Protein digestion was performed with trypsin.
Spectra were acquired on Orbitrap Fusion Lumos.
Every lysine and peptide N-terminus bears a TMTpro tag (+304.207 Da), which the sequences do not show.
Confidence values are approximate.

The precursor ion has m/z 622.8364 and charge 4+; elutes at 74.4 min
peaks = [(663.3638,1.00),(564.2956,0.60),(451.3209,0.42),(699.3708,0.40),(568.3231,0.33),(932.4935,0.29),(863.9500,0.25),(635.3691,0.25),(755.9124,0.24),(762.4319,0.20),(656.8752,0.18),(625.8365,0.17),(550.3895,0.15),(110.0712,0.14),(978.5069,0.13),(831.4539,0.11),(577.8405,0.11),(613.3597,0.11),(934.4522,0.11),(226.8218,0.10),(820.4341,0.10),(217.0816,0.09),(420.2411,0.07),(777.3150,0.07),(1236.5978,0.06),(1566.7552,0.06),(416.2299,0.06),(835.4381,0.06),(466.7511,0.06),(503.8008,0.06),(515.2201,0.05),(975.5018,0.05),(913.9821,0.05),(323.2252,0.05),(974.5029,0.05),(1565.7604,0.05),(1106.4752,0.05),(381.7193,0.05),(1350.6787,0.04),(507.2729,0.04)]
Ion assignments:
663.3638  b4
564.2956  b3
451.3209  y1
699.3708  y9^2
568.3231  y7^2
863.9500  y12^2
635.3691  a4
755.9124  y10^2
762.4319  b5
625.8365  y8^2
550.3895  y2
978.5069  b7
831.4539  b6-18
934.4522  b14^2
820.4341  y11^2
217.0816  int SE
420.2411  b1
503.8008  y6^2
515.2201  int DERN
507.2729  b2
Call: DSGVVSELFDERNDAVK
How sure: 0.99
Runners-up: none in contention
Modified residues: only the fixed ones; Elemental formula: C95[13C]14H176N24[15N]4O37; Monoisotopic mass: 2487.3102 Da; Error: +2.5 ppm; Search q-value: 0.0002; Stretches of unproven order: R12-D14